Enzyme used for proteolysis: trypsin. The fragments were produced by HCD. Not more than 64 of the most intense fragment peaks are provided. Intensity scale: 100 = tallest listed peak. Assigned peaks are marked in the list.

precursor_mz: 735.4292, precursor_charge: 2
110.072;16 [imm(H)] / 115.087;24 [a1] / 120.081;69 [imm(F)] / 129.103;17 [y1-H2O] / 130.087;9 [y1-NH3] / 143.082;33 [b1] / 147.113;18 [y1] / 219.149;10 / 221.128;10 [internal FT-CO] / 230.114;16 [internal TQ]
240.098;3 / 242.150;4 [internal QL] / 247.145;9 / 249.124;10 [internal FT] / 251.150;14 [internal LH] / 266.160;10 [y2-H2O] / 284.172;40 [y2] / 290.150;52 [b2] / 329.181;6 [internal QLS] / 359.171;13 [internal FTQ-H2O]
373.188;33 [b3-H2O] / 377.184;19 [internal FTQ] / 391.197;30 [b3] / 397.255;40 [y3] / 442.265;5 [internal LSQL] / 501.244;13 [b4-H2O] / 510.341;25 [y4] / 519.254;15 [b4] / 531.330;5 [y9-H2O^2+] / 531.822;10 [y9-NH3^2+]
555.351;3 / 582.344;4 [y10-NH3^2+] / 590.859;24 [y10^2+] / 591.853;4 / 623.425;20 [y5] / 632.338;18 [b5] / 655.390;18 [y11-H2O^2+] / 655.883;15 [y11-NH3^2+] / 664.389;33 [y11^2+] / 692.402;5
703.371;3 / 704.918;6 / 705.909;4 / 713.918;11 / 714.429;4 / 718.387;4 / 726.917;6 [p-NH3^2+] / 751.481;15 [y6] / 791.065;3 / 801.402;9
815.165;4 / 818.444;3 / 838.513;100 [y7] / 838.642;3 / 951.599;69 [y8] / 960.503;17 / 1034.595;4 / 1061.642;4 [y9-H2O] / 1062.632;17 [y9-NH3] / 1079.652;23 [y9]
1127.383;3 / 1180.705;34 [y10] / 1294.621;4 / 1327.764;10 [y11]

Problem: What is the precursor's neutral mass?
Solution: Multiplying (m/z − 1.00728) by 2 gives a neutral mass of 1468.844 Da.

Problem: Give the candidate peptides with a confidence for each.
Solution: {"[Carbamyl]-VFTQLSQLILHK": 0.99}

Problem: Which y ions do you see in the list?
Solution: y1, y2, y3, y4, y5, y6, y7, y8, y9, y10 and y11.

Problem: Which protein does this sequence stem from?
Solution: Zinc finger protein 420 (ZNF420, Q8TAQ5), residues 287 to 298.

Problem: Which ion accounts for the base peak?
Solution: The signal at m/z 838.513 is annotated y7: the last 7 residues (SQLILHK), charge 1+.